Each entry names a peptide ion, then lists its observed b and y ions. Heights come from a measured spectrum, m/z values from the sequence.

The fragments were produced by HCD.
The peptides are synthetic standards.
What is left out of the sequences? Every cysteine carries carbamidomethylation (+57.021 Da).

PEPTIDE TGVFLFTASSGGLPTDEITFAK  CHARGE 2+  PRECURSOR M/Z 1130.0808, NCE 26
```
147.11 ... 50 = y(1)
159.08 ... 10 = b(2)
218.15 ... 140 = y(2)
258.14 ... 200 = b(3)
365.22 ... 120 = y(3)
405.21 ... 210 = b(4)
466.27 ... 260 = y(4)
518.30 ... 280 = b(5)
579.35 ... 70 = y(5)
665.37 ... 210 = b(6)
708.39 ... 130 = y(6)
766.41 ... 90 = b(7)
823.42 ... 50 = y(7)
837.45 ... 140 = b(8)
871.44 ... 30 = y(17) 2+
924.48 ... 90 = b(9)
1001.51 ... 10 = y(19) 2+
1011.51 ... 20 = b(10)
1021.52 ... 999 = y(9)
1068.54 ... 20 = b(11)
1125.56 ... 90 = b(12)
1134.60 ... 120 = y(10)
1191.63 ... 200 = y(11)
1238.64 ... 110 = b(13)
1248.65 ... 460 = y(12)
1335.69 ... 340 = b(14)
1422.71 ... 559 = y(14)
1493.75 ... 290 = y(15)
1594.80 ... 350 = y(16)
1741.86 ... 230 = y(17)
1793.90 ... 10 = b(18)
1854.95 ... 40 = y(18)
```

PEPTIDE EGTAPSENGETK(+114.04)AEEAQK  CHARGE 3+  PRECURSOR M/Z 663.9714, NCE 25
```
288.12 ... 30 = b(3)
346.21 ... 10 = y(3)
359.16 ... 20 = b(4)
459.24 ... 10 = y(7) 2+
475.25 ... 10 = y(4)
509.76 ... 20 = y(8) 2+
602.79 ... 10 = y(10) 2+
604.29 ... 20 = y(5)
658.29 ... 40 = b(12) 2+
659.82 ... 20 = y(11) 2+
675.33 ... 40 = y(6)
724.34 ... 20 = y(12) 2+
767.85 ... 60 = y(13) 2+
816.38 ... 999 = y(14) 2+
851.90 ... 90 = y(15) 2+
902.42 ... 20 = y(16) 2+
930.93 ... 10 = y(17) 2+
1018.52 ... 10 = y(8)
```

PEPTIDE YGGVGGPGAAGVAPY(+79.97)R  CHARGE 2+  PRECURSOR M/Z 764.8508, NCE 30
```
175.12 ... 90 = y(1)
221.09 ... 90 = b(2)
278.11 ... 480 = b(3)
377.18 ... 40 = b(4)
491.22 ... 50 = b(6)
515.20 ... 639 = y(3)
519.74 ... 310 = y(10) 2+
548.25 ... 120 = y(11) 2+
586.24 ... 719 = y(4)
685.31 ... 130 = y(5)
716.34 ... 30 = b(9)
742.33 ... 729 = y(6)
787.37 ... 40 = b(10)
813.37 ... 799 = y(7)
884.40 ... 190 = y(8)
941.42 ... 190 = y(9)
943.46 ... 30 = b(12)
1014.50 ... 30 = b(13)
1038.48 ... 729 = y(10)
1095.50 ... 290 = y(11)
1152.52 ... 999 = y(12)
1251.59 ... 30 = y(13)
```

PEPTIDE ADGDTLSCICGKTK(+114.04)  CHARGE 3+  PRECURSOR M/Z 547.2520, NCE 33
```
131.08 ... 10 = y(1) 2+
187.07 ... 320 = b(2)
244.09 ... 200 = b(3)
245.65 ... 20 = y(3) 2+
261.16 ... 120 = y(1)
354.18 ... 60 = y(5) 2+
359.12 ... 90 = b(4)
362.20 ... 250 = y(2)
410.72 ... 20 = y(6) 2+
460.17 ... 90 = b(5)
490.30 ... 200 = y(3)
490.74 ... 60 = y(7) 2+
534.25 ... 60 = y(8) 2+
547.32 ... 669 = y(4)
573.25 ... 80 = b(6)
590.79 ... 30 = y(9) 2+
641.32 ... 30 = y(10) 2+
660.28 ... 30 = b(7)
698.83 ... 40 = y(11) 2+
707.35 ... 999 = y(5)
820.43 ... 310 = y(6)
980.47 ... 140 = y(7)
1067.50 ... 280 = y(8)
1180.58 ... 30 = y(9)
```

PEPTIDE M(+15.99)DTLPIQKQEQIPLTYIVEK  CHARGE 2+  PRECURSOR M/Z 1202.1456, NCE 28
```
263.07 ... 250 = b(2)
276.16 ... 125 = y(2)
364.12 ... 250 = b(3)
375.22 ... 375 = y(3)
477.20 ... 250 = b(4)
488.31 ... 250 = y(4)
651.37 ... 250 = y(5)
962.56 ... 999 = y(8)
964.05 ... 500 = y(16) 2+
1441.74 ... 250 = b(12)
```

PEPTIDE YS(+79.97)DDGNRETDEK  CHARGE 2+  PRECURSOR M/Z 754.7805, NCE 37
```
147.11 ... 569 = y(1)
276.16 ... 999 = y(2)
391.18 ... 110 = y(3)
474.72 ... 320 = y(8) 2+
492.23 ... 120 = y(4)
532.24 ... 430 = y(9) 2+
589.75 ... 90 = y(10) 2+
621.27 ... 60 = y(5)
777.37 ... 50 = y(6)
948.44 ... 480 = y(8)
1063.47 ... 340 = y(9)
1178.49 ... 50 = y(10)
```

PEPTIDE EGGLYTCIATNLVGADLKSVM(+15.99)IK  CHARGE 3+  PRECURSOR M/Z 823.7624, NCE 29
```
147.11 ... 120 = y(1)
244.09 ... 430 = b(3)
260.20 ... 90 = y(2)
357.18 ... 320 = b(4)
407.23 ... 110 = y(3)
417.76 ... 30 = y(7) 2+
520.24 ... 120 = b(5)
539.30 ... 130 = y(10) 2+
588.84 ... 120 = y(11) 2+
593.33 ... 230 = y(5)
621.29 ... 80 = b(6)
645.38 ... 70 = y(12) 2+
702.40 ... 120 = y(13) 2+
721.43 ... 140 = y(6)
752.92 ... 310 = y(14) 2+
781.32 ... 50 = b(7)
788.44 ... 739 = y(15) 2+
834.51 ... 190 = y(7)
844.98 ... 460 = y(16) 2+
894.40 ... 30 = b(8)
925.00 ... 539 = y(17) 2+
949.54 ... 170 = y(8)
975.52 ... 999 = y(18) 2+
1020.58 ... 70 = y(9)
1057.06 ... 619 = y(19) 2+
1077.60 ... 729 = y(10)
1176.67 ... 360 = y(11)
1180.53 ... 50 = b(11)
1289.75 ... 90 = y(12)
1403.79 ... 80 = y(13)
1504.84 ... 100 = y(14)
1575.88 ... 110 = y(15)
```